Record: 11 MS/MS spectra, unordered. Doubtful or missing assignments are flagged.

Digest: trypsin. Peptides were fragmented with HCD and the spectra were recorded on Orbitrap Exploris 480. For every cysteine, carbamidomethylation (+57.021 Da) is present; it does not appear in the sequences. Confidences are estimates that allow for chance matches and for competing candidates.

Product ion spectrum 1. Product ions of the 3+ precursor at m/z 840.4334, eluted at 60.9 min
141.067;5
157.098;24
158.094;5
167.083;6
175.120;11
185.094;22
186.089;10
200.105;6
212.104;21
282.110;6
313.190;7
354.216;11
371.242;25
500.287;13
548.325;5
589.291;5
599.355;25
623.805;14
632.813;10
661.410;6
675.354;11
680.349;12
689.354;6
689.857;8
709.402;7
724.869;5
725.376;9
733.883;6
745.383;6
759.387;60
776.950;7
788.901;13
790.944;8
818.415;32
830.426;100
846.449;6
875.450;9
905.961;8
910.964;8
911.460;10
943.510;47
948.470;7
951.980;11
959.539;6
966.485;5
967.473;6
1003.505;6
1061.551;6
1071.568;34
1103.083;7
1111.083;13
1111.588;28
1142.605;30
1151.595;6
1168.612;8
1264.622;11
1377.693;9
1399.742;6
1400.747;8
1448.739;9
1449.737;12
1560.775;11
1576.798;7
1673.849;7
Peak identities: nothing assigned
Putative peptide: unidentified

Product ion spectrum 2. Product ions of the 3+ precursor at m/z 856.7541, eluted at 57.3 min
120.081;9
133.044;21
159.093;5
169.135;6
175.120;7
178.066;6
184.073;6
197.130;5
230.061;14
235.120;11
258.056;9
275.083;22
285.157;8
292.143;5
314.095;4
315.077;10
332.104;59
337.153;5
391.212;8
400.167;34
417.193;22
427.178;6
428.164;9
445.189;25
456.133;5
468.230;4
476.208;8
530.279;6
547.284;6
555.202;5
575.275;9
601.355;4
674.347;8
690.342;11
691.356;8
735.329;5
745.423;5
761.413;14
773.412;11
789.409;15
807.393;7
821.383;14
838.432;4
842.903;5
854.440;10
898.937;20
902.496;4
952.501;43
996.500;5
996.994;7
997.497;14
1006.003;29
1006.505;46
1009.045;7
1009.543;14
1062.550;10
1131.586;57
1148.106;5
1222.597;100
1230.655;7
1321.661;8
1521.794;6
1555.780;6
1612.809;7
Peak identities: {"imm. F": 120.081, "a1": 133.044, "imm. W": 159.093, "int PV-CO": 169.135, "y1": 175.120, "int PV": 197.130, "int PH": 235.120, "b2-NH3": 258.056, "b2": 275.083, "int NGL": 285.157, "int GPH": 292.143, "b3-H2O": 314.095, "b3-NH3": 315.077, "b3": 332.104, "int GPHV": 391.212, "a4": 417.193, "b4-H2O": 427.178, "b4-NH3": 428.164, "b4": 445.189, "int PVW[+15.9949]GPH": 690.342, "y6": 691.356, "y7": 838.432, "y16-H2O²⁺": 898.937, "y9": 996.500, "y18-H2O²⁺": 996.994, "y18-NH3²⁺": 997.497, "y18²⁺": 1006.003, "y18²⁺ iso1": 1006.505, "y19²⁺": 1062.550, "y11": 1222.597, "y12": 1321.661, "y14": 1555.780, "y15": 1612.809}
Putative peptide: CNGLLPVW[+15.9949]GPHVPESAFATCLAR, probability 0.60; CNGLLP[+15.9949]VWGPHVPESAFATCLAR, probability 0.05

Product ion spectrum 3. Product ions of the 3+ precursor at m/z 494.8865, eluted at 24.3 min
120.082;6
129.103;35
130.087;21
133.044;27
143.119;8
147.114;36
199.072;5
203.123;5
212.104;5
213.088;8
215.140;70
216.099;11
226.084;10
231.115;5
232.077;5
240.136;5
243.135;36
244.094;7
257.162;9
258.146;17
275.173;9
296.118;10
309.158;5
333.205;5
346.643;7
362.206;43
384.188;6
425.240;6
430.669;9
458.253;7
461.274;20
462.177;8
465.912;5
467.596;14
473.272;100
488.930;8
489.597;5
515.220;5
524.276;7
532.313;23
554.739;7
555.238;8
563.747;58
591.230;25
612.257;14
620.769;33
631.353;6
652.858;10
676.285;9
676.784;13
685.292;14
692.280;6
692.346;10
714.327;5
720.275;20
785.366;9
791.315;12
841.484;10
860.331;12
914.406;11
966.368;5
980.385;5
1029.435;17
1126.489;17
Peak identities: {"y1-H2O": 129.103, "y1-NH3": 130.087, "imm. C(cam)": 133.044, "y1": 147.114, "int NP": 212.104, "int PD": 213.088, "a2": 215.140, "int SQ": 216.099, "int EN-H2O": 226.084, "int AC": 232.077, "b2": 243.135, "int EN": 244.094, "y2-H2O": 257.162, "y2-NH3": 258.146, "y2": 275.173, "y3": 362.206, "y4": 461.274, "y9²⁺": 515.220, "y5": 532.313, "y10-H2O²⁺": 554.739, "y10-NH3²⁺": 555.238, "y10²⁺": 563.747, "y11-NH3²⁺": 612.257, "y11²⁺": 620.769, "y12-H2O²⁺": 676.285, "y12-NH3²⁺": 676.784, "y12²⁺": 685.292, "y6": 692.346, "y8": 914.406, "y9": 1029.435, "y10": 1126.489}
Putative peptide: LENPDEACAVSQK plus a sodium ion in place of a proton (+21.982 Da), site not determined, probability 0.90

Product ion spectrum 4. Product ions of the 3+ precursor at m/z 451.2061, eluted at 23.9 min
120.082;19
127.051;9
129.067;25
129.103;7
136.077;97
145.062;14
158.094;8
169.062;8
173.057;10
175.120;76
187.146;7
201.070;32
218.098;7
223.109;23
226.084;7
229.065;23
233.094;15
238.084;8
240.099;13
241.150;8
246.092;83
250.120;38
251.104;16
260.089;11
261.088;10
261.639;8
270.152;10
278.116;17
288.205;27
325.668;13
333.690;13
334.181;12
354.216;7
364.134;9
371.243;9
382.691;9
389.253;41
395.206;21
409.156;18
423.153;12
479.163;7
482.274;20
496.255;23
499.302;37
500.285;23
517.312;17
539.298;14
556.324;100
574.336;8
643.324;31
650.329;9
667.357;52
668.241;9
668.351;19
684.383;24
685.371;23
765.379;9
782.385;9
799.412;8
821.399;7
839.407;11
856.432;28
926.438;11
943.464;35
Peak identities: nothing assigned
Putative peptide: unassigned

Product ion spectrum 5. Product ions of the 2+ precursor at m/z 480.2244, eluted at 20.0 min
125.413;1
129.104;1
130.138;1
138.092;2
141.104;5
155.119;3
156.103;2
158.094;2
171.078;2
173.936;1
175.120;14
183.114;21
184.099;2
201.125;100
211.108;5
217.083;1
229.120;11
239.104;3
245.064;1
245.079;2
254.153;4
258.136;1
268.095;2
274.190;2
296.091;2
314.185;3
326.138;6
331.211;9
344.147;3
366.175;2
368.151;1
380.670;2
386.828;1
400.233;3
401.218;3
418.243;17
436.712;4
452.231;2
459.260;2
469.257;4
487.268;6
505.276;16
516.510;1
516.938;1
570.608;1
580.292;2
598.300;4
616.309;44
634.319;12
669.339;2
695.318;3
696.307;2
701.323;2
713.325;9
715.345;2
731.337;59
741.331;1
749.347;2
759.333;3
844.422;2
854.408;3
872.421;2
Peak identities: {"y1-NH3": 158.094, "y1": 175.120, "a2": 201.125, "b2-H2O": 211.108, "b2": 229.120, "y2": 274.190, "y3-NH3": 314.185, "b3-H2O": 326.138, "y3": 331.211, "b3": 344.147, "y7²⁺": 366.175, "y4-H2O": 400.233, "y4-NH3": 401.218, "y4": 418.243, "y5-H2O": 487.268, "y5": 505.276, "y6-H2O": 598.300, "y6": 616.309, "y7-H2O": 713.325, "y7": 731.337, "y8": 844.422}
Putative peptide: DLDE[-18.0106]SSGVR, probability 0.70; DLDES[-18.0106]SGVR, probability 0.20

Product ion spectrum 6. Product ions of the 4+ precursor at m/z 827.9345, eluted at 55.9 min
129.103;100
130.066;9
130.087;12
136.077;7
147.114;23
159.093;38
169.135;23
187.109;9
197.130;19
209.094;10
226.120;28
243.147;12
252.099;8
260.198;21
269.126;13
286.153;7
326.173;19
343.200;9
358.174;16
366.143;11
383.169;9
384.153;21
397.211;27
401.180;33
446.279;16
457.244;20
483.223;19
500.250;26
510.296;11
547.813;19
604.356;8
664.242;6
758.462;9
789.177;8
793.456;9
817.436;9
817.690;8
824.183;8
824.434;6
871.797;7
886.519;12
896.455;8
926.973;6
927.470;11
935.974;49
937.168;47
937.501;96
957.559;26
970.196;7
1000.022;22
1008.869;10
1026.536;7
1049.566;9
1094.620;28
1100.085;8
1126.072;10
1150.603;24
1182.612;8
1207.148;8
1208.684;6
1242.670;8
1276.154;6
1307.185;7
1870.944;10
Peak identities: {"y1-H2O": 129.103, "y1-NH3": 130.087, "imm. Y": 136.077, "y1": 147.114, "imm. W": 159.093, "int VP-CO": 169.135, "int VP": 197.130, "y2": 260.198, "b2-NH3": 269.126, "b2": 286.153, "int PVE": 326.173, "b3-H2O": 383.169, "b3-NH3": 384.153, "int PVEA": 397.211, "b3": 401.180, "y3": 446.279, "b4-NH3": 483.223, "b4": 500.250, "int PVEAL": 510.296, "y9²⁺": 547.813, "y10²⁺": 604.356, "int PYCNE": 664.242, "y6": 758.462, "y22³⁺": 871.797, "y7": 886.519, "b8": 896.455, "y15-H2O²⁺": 926.973, "y15-H2O²⁺ iso1": 927.470, "y15²⁺": 935.974, "y24³⁺": 937.168, "y24³⁺ iso1": 937.501, "y8": 957.559, "y25³⁺": 970.196, "y16²⁺": 1000.022, "y17²⁺": 1049.566, "y9": 1094.620, "y18²⁺": 1100.085, "y19²⁺": 1150.603, "y20²⁺": 1207.148, "y21²⁺": 1242.670, "b22²⁺": 1276.154, "y22²⁺": 1307.185, "y15": 1870.944}
Putative peptide: NK[+43.0058]DVPVEALTTVKPYCNEIHAQAQLWLK, probability 0.45; [+43.0058]-NKDVPVEALTTVKPYCNEIHAQAQLWLK, probability 0.35

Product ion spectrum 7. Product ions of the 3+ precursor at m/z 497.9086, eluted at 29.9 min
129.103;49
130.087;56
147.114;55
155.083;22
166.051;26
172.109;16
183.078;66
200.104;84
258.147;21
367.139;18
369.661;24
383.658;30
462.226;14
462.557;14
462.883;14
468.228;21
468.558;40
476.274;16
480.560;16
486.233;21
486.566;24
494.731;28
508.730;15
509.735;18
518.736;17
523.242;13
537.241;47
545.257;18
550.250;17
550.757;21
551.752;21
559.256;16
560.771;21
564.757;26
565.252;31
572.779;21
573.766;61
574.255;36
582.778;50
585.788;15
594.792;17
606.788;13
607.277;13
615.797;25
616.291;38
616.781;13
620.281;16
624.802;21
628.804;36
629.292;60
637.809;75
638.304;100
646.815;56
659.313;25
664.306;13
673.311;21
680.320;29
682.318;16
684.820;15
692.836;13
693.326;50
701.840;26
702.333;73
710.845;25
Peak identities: {"y1-H2O": 129.103, "y1-NH3": 130.087, "y1": 147.114, "a2": 172.109, "b2-NH3": 183.078, "b2": 200.104, "y2-H2O": 258.147, "y4": 476.274, "b9²⁺": 508.730, "b10-H2O²⁺": 550.250, "b10²⁺": 559.256, "y11-H2O²⁺": 637.809, "y11-NH3²⁺": 638.304, "y11²⁺": 646.815, "b12-H2O²⁺": 664.306, "b12²⁺": 673.311, "y12-H2O²⁺": 701.840, "y12-NH3²⁺": 702.333, "y12²⁺": 710.845}
Putative peptide: AQQALSELHTVEK, carrying a calcium ion in place of two protons (+37.947 Da) at an undetermined site, probability 0.90

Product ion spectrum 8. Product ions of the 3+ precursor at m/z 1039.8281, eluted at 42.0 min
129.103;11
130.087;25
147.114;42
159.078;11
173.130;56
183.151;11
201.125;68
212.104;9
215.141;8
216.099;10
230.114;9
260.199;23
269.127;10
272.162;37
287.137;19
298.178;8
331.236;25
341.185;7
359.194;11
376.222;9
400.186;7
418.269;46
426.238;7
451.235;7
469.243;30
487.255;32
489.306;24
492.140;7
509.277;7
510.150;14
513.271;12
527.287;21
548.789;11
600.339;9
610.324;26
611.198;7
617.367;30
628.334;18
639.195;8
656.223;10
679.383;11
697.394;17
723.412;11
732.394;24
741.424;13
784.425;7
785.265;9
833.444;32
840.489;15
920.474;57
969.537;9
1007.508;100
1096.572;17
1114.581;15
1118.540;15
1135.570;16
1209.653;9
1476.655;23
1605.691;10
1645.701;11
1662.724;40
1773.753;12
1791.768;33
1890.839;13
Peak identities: {"y1-H2O": 129.103, "y1-NH3": 130.087, "y1": 147.114, "int AS": 159.078, "a2": 173.130, "b2": 201.125, "int TQ-H2O": 212.104, "int TL": 215.141, "int SQ": 216.099, "int TQ": 230.114, "y2": 260.199, "int ASQ-H2O": 269.127, "b3": 272.162, "int ASQ": 287.137, "int PIS": 298.178, "y3": 331.236, "b4-H2O": 341.185, "b4": 359.194, "y4": 418.269, "int SQPI": 426.238, "b5-H2O": 469.243, "b5": 487.255, "y5": 489.306, "int PISTQ": 527.287, "y6-NH3": 600.339, "y6": 617.367, "int PISTQT": 628.334, "b7-H2O": 679.383, "b7": 697.394, "y7": 732.394, "b8": 784.425, "y8": 833.444, "y9": 920.474, "y10": 1007.508, "b11-H2O": 1096.572, "b11": 1114.581, "y11-NH3": 1118.540, "y11": 1135.570, "b12-H2O": 1209.653, "y14": 1476.655, "y15": 1605.691, "y16-NH3": 1645.701, "y16": 1662.724, "y17-H2O": 1773.753, "y17": 1791.768, "y18": 1890.839}
Putative peptide: TVASQPISTQTLVEGEN[-17.0265]DEQSSTDQASAIK, probability 0.70

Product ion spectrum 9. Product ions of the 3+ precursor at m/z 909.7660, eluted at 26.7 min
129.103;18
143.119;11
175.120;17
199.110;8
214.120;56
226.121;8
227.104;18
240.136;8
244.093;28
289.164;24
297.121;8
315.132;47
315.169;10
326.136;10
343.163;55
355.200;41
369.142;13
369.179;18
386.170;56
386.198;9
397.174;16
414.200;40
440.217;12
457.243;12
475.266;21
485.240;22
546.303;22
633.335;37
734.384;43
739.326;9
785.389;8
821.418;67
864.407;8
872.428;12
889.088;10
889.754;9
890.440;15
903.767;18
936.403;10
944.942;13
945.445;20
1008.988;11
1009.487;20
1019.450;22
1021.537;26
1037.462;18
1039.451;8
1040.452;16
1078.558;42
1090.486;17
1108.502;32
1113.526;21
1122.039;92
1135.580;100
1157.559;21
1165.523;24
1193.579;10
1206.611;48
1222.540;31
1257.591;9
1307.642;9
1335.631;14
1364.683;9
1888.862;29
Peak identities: {"y1": 175.120, "int PE-CO": 199.110, "b2": 214.120, "int PQ": 226.121, "int PE": 227.104, "int AAP": 240.136, "int NE": 244.093, "y2": 289.164, "int NEA-H2O": 297.121, "int NEA": 315.132, "a3": 315.169, "b3-NH3": 326.136, "b3": 343.163, "int PEK": 355.200, "int EAAP": 369.179, "int NEAA": 386.170, "b4-NH3": 397.174, "b4": 414.200, "a5": 457.243, "y4": 475.266, "b5": 485.240, "y5": 546.303, "y6": 633.335, "y7": 734.384, "y8": 821.418, "y9-H2O": 890.440, "prec-H2O³⁺": 903.767, "y20²⁺": 944.942, "b20-NH3²⁺": 945.445, "y21²⁺": 1008.988, "y21²⁺ iso1": 1009.487, "y10": 1021.537, "y11": 1078.558, "y23-NH3²⁺": 1113.526, "y23²⁺": 1122.039, "y12": 1135.580, "y24²⁺": 1157.559, "y13": 1206.611, "y26²⁺": 1257.591, "y15": 1364.683, "y20": 1888.862}
Putative peptide: VNEAAPEKPQDD[-18.0106]SGTAGGISSTSASVNR, probability 0.25; VNEAAPEKPQD[-18.0106]DSGTAGGISSTSASVNR, probability 0.25; VNEAAPEKPQDDS[-18.0106]GTAGGISSTSASVNR, probability 0.25; VNEAAPEKPQDDSGT[-18.0106]AGGISSTSASVNR, probability 0.10

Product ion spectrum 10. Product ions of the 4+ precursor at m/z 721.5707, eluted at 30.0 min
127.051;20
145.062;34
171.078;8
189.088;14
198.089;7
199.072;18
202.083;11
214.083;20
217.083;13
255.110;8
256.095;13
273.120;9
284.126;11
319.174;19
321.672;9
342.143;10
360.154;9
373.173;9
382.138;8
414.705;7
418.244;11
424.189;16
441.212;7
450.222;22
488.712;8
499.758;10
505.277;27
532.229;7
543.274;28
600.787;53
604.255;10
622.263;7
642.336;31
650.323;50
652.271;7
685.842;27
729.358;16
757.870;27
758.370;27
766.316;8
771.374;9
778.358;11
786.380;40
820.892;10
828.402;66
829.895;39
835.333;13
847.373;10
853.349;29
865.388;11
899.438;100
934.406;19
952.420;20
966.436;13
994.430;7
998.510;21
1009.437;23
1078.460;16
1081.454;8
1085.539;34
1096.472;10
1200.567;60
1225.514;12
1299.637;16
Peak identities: {"b1": 145.062, "int SE-CO": 189.088, "int SE-H2O": 199.072, "int GGS": 202.083, "b2-H2O": 214.083, "int SE": 217.083, "int GGSA": 273.120, "int PAD": 284.126, "y3": 319.174, "y6²⁺": 321.672, "int VGSE": 373.173, "y8²⁺": 414.705, "y4": 418.244, "y9²⁺": 450.222, "y10²⁺": 499.758, "y5": 505.277, "y11²⁺": 543.274, "y12²⁺": 600.787, "b13-H2O²⁺": 604.255, "y6": 642.336, "y13²⁺": 650.323, "b6": 652.271, "y14²⁺": 685.842, "y15²⁺": 729.358, "y16²⁺": 757.870, "y16²⁺ iso1": 758.370, "b8": 766.316, "y7": 771.374, "y17²⁺": 786.380, "y18-H2O²⁺": 820.892, "y8": 828.402, "y18²⁺": 829.895, "b9-H2O": 835.333, "b9": 853.349, "y9": 899.438, "b10-H2O": 934.406, "b10": 952.420, "y21²⁺": 966.436, "y10": 998.510, "b11": 1009.437, "b12-H2O": 1078.460, "y11": 1085.539, "b12": 1096.472, "y12": 1200.567, "b13": 1225.514, "y13": 1299.637}
Putative peptide: [+43.0058]-TSPADHGGSVGSESGGSAVDSVAGEHSVSGR, probability 0.65

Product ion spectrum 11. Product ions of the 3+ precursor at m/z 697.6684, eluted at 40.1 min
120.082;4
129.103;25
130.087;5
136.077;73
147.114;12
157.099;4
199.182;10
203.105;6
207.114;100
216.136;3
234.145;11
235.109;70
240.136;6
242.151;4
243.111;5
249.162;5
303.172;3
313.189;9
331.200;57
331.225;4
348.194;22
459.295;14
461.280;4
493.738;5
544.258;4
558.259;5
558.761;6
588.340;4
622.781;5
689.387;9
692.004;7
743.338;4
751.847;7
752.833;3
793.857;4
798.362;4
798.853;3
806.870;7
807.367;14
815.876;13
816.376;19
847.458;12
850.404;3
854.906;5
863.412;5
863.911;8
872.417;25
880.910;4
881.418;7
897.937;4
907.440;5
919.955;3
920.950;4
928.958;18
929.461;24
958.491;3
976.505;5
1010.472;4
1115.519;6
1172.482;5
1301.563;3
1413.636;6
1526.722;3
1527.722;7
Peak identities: {"imm. F": 120.082, "y1-H2O": 129.103, "y1-NH3": 130.087, "imm. Y": 136.077, "y1": 147.114, "y3-H2O²⁺": 157.099, "int TT": 203.105, "a2": 207.114, "y2-H2O": 216.136, "y2": 234.145, "b2": 235.109, "int LQ": 242.151, "int QN": 243.111, "y3-H2O": 313.189, "y3": 331.200, "b3": 348.194, "y4": 459.295, "b4": 461.280, "y5": 588.340, "y6": 689.387, "prec-NH3³⁺": 692.004, "y13-NH3²⁺": 743.338, "y13²⁺": 751.847, "y14-H2O²⁺": 806.870, "y14-NH3²⁺": 807.367, "y14²⁺": 815.876, "y14²⁺ iso1": 816.376, "y8": 847.458, "y15-H2O²⁺": 863.412, "y15-NH3²⁺": 863.911, "y15²⁺": 872.417, "b15²⁺": 880.910, "b15²⁺ iso1": 881.418, "y16-H2O²⁺": 919.955, "y16²⁺": 928.958, "y16²⁺ iso1": 929.461, "y9-H2O": 958.491, "y9": 976.505, "b9": 1115.519}
Putative peptide: AYLLQNFNEEGTTEKPSK with a sodium ion in place of a proton (+21.982 Da) (unlocalised), probability 0.90